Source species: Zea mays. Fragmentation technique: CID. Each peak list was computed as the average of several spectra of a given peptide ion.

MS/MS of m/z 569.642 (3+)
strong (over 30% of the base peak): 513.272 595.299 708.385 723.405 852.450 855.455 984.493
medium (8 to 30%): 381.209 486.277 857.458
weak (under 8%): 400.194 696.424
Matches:
1. RENLPIEFLDVFSK, very high, 99%
PTMs: none
Molecular formula: C79H123N19O23
Calculated monoisotopic mass: 1705.9039 Da
Matched intensity: 90%
Explained peaks:
y3 381.209
b3 400.194
b4 513.272
y5 595.299
y6 708.385
b6 723.405
b7 852.450
y7 855.455
y8 984.493